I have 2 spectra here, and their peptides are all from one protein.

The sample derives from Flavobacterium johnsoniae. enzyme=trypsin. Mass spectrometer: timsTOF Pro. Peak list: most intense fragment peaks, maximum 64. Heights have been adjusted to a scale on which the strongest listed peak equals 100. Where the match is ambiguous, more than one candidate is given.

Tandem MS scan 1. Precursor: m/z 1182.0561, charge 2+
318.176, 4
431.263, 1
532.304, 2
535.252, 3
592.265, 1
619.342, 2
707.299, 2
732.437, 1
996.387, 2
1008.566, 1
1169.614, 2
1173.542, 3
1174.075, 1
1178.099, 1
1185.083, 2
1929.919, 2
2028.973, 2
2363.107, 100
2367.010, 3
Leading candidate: GGYGVTGN[Deamidated]DSSPDFLYLSTIGNK, 98%
Labelled peaks:
318.176, 4 <y3>
431.263, 1 <y4>
532.304, 2 <y5>
535.252, 3 <b6>
592.265, 1 <b7>
619.342, 2 <y6>
707.299, 2 <b8>
732.437, 1 <y7>
996.387, 2 <b11>
1008.566, 1 <y9>
1169.614, 2 <unassigned>
1173.542, 3 <precursor-NH3^2>
1174.075, 1 <unassigned>
1178.099, 1 <unassigned>
1185.083, 2 <unassigned>
1929.919, 2 <y18>
2028.973, 2 <y19>
2363.107, 100 <precursor>
2367.010, 3 <unassigned>

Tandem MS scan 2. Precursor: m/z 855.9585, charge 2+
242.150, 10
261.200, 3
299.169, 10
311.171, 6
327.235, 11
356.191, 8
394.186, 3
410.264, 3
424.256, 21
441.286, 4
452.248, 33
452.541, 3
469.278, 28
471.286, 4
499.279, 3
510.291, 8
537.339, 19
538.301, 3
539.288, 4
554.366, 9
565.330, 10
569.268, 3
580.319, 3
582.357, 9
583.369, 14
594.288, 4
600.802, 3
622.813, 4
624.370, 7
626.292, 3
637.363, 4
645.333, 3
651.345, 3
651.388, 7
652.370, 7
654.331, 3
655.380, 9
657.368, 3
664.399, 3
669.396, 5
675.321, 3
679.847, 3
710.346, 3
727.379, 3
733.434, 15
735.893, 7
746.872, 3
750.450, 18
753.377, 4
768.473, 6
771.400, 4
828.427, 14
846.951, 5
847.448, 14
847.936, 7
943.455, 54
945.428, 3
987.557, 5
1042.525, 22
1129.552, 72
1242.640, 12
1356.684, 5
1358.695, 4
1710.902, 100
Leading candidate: IGALNLSVN[Deamidated]GNFSYIK, 99%
Labelled peaks:
242.150, 10 <b3>
261.200, 3 <unassigned>
299.169, 10 <unassigned>
311.171, 6 <unassigned>
327.235, 11 <unassigned>
356.191, 8 <int(GALN)>
394.186, 3 <unassigned>
410.264, 3 <unassigned>
424.256, 21 <unassigned>
441.286, 4 <a5>
452.248, 33 <b5-NH3>
452.541, 3 <unassigned>
469.278, 28 <b5>
471.286, 4 <unassigned>
499.279, 3 <unassigned>
510.291, 8 <y4>
537.339, 19 <unassigned>
538.301, 3 <unassigned>
539.288, 4 <unassigned>
554.366, 9 <a6>
565.330, 10 <b6-NH3>
569.268, 3 <unassigned>
580.319, 3 <unassigned>
582.357, 9 <b6>
583.369, 14 <unassigned>
594.288, 4 <unassigned>
600.802, 3 <unassigned>
622.813, 4 <unassigned>
624.370, 7 <unassigned>
626.292, 3 <unassigned>
637.363, 4 <unassigned>
645.333, 3 <unassigned>
651.345, 3 <unassigned>
651.388, 7 <b7-H2O>
652.370, 7 <b7-NH3>
654.331, 3 <unassigned>
655.380, 9 <unassigned>
657.368, 3 <y5>
664.399, 3 <unassigned>
669.396, 5 <b7>
675.321, 3 <unassigned>
679.847, 3 <unassigned>
710.346, 3 <unassigned>
727.379, 3 <unassigned>
733.434, 15 <unassigned>
735.893, 7 <unassigned>
746.872, 3 <unassigned>
750.450, 18 <b8-H2O>
753.377, 4 <unassigned>
768.473, 6 <b8>
771.400, 4 <y6>
828.427, 14 <y7>
846.951, 5 <precursor-H2O^2>
847.448, 14 <precursor-NH3^2>
847.936, 7 <unassigned>
943.455, 54 <y8>
945.428, 3 <unassigned>
987.557, 5 <unassigned>
1042.525, 22 <y9>
1129.552, 72 <y10>
1242.640, 12 <y11>
1356.684, 5 <y12>
1358.695, 4 <unassigned>
1710.902, 100 <precursor>

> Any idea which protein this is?
TonB-linked outer membrane protein, SusC/RagA family (SAMN05444388_101374, A0A1M5GE35).

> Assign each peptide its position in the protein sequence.
GGYGVTGNDSSPDFLYLSTIGNK (655-677), IGALNLSVNGNFSYIK (772-787).

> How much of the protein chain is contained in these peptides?
They account for 39 of the protein's 1049 residues (4%).